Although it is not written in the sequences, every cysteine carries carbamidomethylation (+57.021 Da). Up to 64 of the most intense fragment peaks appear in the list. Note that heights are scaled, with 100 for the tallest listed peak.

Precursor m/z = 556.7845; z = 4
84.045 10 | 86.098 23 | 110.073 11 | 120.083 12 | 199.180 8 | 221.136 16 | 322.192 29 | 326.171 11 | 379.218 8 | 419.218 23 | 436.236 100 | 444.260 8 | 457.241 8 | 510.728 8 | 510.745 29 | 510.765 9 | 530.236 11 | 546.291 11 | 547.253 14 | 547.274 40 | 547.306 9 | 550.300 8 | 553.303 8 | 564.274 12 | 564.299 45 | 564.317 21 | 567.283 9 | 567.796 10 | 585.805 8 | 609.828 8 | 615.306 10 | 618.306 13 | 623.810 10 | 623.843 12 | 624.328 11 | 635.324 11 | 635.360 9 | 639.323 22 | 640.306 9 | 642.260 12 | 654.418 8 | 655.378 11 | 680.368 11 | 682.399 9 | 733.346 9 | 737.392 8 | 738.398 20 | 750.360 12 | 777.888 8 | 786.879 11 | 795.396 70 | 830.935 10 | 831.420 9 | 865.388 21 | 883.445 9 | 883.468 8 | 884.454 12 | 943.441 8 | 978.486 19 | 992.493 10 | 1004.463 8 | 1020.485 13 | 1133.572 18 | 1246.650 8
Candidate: NNFEHIQHIIIDDAQNFR, probability 99%
Formula: C98H146N30O30
Monoisotopic mass: 2223.0821 Da
Precursor error: +12.0 ppm
Matched intensity: 54%
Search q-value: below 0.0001
Protein: Schlafen family member 5 (SLFN5, Q08AF3)
Location: 638-655
Organism: Homo sapiens
Order not fixed by the main ion series: N1-H5, I6-H8, F17-R18
Peak assignments:
84.045 10 "imm E-H2O" | 86.098 23 "imm L/I" | 110.073 11 "imm H" | 120.083 12 "imm F" | 199.180 8 "n/a" | 221.136 16 "n/a" | 322.192 29 "y2" | 326.171 11 "n/a" | 379.218 8 "n/a" | 419.218 23 "n/a" | 436.236 100 "y3" | 444.260 8 "n/a" | 457.241 8 "n/a" | 510.728 8 "b8^2" | 510.745 29 "n/a" | 510.765 9 "n/a" | 530.236 11 "n/a" | 546.291 11 "y9^2" | 547.253 14 "y4-NH3" | 547.274 40 "n/a" | 547.306 9 "n/a" | 550.300 8 "n/a" | 553.303 8 "n/a" | 564.274 12 "n/a" | 564.299 45 "y4" | 564.317 21 "n/a" | 567.283 9 "b9^2" | 567.796 10 "n/a" | 585.805 8 "n/a" | 609.828 8 "n/a" | 615.306 10 "b10-NH3^2" | 618.306 13 "y5-NH3" | 623.810 10 "b10^2" | 623.843 12 "n/a" | 624.328 11 "n/a" | 635.324 11 "y5" | 635.360 9 "n/a" | 639.323 22 "n/a" | 640.306 9 "n/a" | 642.260 12 "b5" | 654.418 8 "n/a" | 655.378 11 "n/a" | 680.368 11 "b11^2" | 682.399 9 "n/a" | 733.346 9 "y6-NH3" | 737.392 8 "n/a" | 738.398 20 "n/a" | 750.360 12 "y6" | 777.888 8 "n/a" | 786.879 11 "b13-NH3^2" | 795.396 70 "b13^2" | 830.935 10 "n/a" | 831.420 9 "n/a" | 865.388 21 "y7" | 883.445 9 "n/a" | 883.468 8 "n/a" | 884.454 12 "n/a" | 943.441 8 "b16-NH3^2" | 978.486 19 "y8" | 992.493 10 "n/a" | 1004.463 8 "n/a" | 1020.485 13 "b8" | 1133.572 18 "b9" | 1246.650 8 "b10"

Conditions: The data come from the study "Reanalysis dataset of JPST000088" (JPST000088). Sample from Homo sapiens. Protein cleavage by trypsin. Spectra from TripleTOF 5600.